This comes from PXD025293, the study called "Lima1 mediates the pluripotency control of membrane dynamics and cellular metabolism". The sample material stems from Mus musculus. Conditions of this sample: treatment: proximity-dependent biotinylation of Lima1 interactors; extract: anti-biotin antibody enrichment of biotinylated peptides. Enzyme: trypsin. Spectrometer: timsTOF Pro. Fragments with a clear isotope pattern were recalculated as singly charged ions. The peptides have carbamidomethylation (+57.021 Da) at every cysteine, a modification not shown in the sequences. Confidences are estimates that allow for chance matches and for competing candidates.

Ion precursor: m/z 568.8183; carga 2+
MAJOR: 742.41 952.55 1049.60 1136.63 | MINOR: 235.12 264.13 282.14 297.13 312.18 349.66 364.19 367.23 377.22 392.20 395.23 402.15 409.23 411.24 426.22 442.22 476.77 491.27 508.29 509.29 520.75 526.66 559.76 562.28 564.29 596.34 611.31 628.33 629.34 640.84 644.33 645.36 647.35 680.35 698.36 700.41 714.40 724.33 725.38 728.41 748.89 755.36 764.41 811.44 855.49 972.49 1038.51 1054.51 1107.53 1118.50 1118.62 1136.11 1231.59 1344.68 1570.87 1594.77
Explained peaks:
- 235.12: int PH
- 264.13: b3-H2O
- 282.14: b3
- 312.18: y2
- 367.23: a4
- 377.22: b4-H2O
- 392.20: y3-NH3
- 395.23: b4
- 409.23: y3
- 491.27: y4-NH3
- 508.29: y4
- 628.33: y5-NH3
- 629.34: b6
- 645.36: y5
- 700.41: a7
- 725.38: y6-NH3
- 728.41: b7
- 742.41: y6
- 855.49: y7
- 952.55: y8
- 1049.60: y9
- 1136.63: prec
Candidates:
1. SPPIPHVPHR 99%
Modified residues: none
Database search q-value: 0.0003
Protein match: Tubulin-specific chaperone D (Tbcd, Q8BYA0)
Residues: 936-945
Taxon: Mus musculus
Precursor neutral mass: 1135.622 Da